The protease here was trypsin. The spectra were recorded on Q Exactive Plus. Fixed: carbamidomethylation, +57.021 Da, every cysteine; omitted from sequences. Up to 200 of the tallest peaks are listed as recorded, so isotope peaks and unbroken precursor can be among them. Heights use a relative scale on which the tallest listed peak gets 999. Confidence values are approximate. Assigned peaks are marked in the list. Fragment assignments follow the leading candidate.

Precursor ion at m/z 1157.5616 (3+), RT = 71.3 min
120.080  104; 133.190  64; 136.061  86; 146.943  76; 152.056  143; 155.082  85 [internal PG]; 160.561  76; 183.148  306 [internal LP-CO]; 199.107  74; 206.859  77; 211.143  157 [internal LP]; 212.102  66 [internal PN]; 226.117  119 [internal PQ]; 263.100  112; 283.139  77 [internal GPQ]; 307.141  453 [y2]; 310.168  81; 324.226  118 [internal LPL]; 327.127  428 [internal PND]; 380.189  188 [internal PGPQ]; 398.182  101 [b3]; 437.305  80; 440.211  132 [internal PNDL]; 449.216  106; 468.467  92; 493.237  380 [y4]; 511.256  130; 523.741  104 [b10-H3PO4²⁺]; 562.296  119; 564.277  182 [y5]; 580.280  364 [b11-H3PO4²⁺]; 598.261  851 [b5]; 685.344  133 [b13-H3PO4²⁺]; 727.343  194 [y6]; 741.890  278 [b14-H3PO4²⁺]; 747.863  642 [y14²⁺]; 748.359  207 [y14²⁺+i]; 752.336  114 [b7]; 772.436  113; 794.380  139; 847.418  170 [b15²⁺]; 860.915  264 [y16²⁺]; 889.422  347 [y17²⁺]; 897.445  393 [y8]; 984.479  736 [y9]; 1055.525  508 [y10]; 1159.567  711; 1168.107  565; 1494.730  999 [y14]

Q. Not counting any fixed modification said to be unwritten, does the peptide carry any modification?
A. Yes: oxidation on M1 and phosphorylation on S10.

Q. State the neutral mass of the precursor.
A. M = (m/z − 1.00728) × 3 = 3469.663 Da.

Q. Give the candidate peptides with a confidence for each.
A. M[+15.9949]HLAEPGPQS[+79.9663]LPLLLGPEPNDLASGLYASVCK (99%)

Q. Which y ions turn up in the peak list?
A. y2, y4, y5, y6, y8, y9, y10, y14, y16 and y17.

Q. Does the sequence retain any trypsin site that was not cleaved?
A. No missed cleavages.

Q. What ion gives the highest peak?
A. The ion observed at m/z 1494.730 is y14. It represents the last 14 residues (PNDLASGLYASVCK), charge 1+.